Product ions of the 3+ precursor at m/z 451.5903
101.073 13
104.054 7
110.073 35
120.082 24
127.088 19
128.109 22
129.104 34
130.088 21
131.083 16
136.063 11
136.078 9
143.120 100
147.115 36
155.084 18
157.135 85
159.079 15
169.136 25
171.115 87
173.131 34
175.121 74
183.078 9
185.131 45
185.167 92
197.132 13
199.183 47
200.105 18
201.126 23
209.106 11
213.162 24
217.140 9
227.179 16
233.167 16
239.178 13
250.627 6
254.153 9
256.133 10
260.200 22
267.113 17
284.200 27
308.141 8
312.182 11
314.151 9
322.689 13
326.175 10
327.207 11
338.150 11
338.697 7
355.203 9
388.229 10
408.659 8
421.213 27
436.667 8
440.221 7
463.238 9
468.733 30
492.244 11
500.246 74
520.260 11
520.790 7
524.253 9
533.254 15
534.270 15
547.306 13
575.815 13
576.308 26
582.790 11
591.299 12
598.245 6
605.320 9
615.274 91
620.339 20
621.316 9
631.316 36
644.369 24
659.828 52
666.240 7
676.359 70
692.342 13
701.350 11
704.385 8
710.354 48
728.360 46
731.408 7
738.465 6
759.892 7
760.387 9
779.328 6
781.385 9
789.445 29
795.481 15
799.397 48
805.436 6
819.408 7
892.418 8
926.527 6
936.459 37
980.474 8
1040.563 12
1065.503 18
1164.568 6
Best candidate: IAQNMGHDLILK
Confidence in the match: 0.99
Runners-up: nothing close
PTMs: none
Chemical formula: C59H101N17O17S
Precursor mass error: +15.4 ppm
Intensity explained: 19%
Backbone bonds with an ion: 9 of 11
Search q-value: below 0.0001
Precursor neutral mass: 1351.749 Da
Peak assignments: 147.115 (y1) | 260.200 (y2) | 738.465 (y6) | 795.481 (y7) | 926.527 (y8) | 1040.563 (y9) | 520.790 (y9++) | 620.339 (y11++) | 185.131 (b2) | 980.474 (b9) | 129.104 (y1-H2O) | 130.088 (y1-NH3) | 575.815 (y10-H2O++) | 576.308 (y10-NH3++) | 157.135 (a2) | 101.073 (imm Q) | 104.054 (imm M) | 110.073 (imm H)

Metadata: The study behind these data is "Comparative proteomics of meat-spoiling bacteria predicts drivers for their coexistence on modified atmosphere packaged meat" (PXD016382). Recorded for this sample: material: bacterial cells; medium: meat simulation medium; time: exponential growth phase. Digestion was done with trypsin. Run on Q Exactive HF-X, fragmented with HCD.